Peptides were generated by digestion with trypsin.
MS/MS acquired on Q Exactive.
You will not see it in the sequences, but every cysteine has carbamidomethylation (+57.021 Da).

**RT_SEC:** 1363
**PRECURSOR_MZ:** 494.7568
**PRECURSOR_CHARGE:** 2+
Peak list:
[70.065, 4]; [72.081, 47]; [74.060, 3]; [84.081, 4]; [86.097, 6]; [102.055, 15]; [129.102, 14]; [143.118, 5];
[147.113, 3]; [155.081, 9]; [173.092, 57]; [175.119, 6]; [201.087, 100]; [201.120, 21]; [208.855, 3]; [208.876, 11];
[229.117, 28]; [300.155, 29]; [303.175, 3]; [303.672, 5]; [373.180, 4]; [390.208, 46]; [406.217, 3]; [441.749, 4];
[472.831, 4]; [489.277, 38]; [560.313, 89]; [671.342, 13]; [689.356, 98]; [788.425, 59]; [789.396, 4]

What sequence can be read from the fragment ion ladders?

The neutral mass is 987.499 Da for the 2+ precursor at m/z 494.7568.

The y series is read from the C-terminus and starts from water plus a proton (19.018):
y1 175.119: +156.101 = R
y? 303.175: +128.056 = a gap, perhaps Q, or A + G
y? 390.208: +87.033 = S
y? 489.277: +99.069 = V
y? 560.313: +71.036 = A
y? 689.356: +129.043 = E
y? 788.425: +99.069 = V
Whole peptide (MH+) minus the last y ion: 200.08 = a gap, perhaps A + E

b series read N-terminus first; origin at a proton (1.007):
b2 201.087: +200.080 = a gap, perhaps A + E
b3 300.155: +99.068 = V

Together the steps give (200.080 Da)VEAVS(128.056 Da)R, with each open stretch written as its mass.

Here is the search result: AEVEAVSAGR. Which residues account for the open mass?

- AE: calculated 200.080, observed 200.080
- AG: calculated 128.059, observed 128.056
The peptide's calculated mass is 987.499 Da.

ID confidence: 0.99
Explained peaks: 72.08 immonium V, 102.06 immonium E, 173.09 a2, 175.12 y1, 201.09 b2, 229.12 internal EV, 300.16 b3, 303.18 y3, 373.18 y4-NH3, 390.21 y4, 489.28 y5, 560.31 y6, 671.34 y7-H2O, 689.36 y7, 788.43 y8